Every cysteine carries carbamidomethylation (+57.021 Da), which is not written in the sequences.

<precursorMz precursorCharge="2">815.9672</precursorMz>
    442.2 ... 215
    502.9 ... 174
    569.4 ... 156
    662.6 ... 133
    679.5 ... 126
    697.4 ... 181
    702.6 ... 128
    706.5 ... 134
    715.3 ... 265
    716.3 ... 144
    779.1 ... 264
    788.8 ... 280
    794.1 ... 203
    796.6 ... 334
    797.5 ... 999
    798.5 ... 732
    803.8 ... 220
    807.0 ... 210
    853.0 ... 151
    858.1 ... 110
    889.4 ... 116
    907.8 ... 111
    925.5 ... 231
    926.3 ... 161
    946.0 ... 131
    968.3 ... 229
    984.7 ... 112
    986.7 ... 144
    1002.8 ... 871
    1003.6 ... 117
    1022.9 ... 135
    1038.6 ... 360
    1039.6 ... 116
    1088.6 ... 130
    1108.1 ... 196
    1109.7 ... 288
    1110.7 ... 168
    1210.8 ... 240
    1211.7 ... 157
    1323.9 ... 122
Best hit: PPILTALEVQGHSIR, very high
Error: -0.2 ppm | Intensity explained: 34% | Backbone bonds with an ion: 8 of 14 | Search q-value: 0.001 | Measured neutral mass: 1629.920 Da
Assignments:
    442.2 ... 215 <unassigned>
    502.9 ... 174 <unassigned>
    569.4 ... 156 <y5>
    662.6 ... 133 <y12 2+>
    679.5 ... 126 <y6-H2O>
    697.4 ... 181 <y6>
    702.6 ... 128 <unassigned>
    706.5 ... 134 <b7>
    715.3 ... 265 <unassigned>
    716.3 ... 144 <unassigned>
    779.1 ... 264 <unassigned>
    788.8 ... 280 <unassigned>
    794.1 ... 203 <unassigned>
    796.6 ... 334 <y7>
    797.5 ... 999 <unassigned>
    798.5 ... 732 <unassigned>
    803.8 ... 220 <unassigned>
    807.0 ... 210 <parent-H2O 2+>
    853.0 ... 151 <unassigned>
    858.1 ... 110 <unassigned>
    889.4 ... 116 <unassigned>
    907.8 ... 111 <unassigned>
    925.5 ... 231 <y8>
    926.3 ... 161 <y8 13C>
    946.0 ... 131 <unassigned>
    968.3 ... 229 <unassigned>
    984.7 ... 112 <unassigned>
    986.7 ... 144 <unassigned>
    1002.8 ... 871 <unassigned>
    1003.6 ... 117 <unassigned>
    1022.9 ... 135 <unassigned>
    1038.6 ... 360 <y9>
    1039.6 ... 116 <y9 13C>
    1088.6 ... 130 <unassigned>
    1108.1 ... 196 <unassigned>
    1109.7 ... 288 <y10>
    1110.7 ... 168 <y10 13C>
    1210.8 ... 240 <y11>
    1211.7 ... 157 <y11 13C>
    1323.9 ... 122 <y12>

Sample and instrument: Biological source: Populus tremula x Populus alba. Sample conditions: strain: INRA 717-1B4; material: leaf; extract: chitin bead affinity pull-down, SDS-PAGE gel slice in-gel tryptic digest. Proteins were digested with trypsin. Instrument: LTQ Orbitrap Velos. Low-resolution MS/MS; allow 0.5 m/z on fragment masses.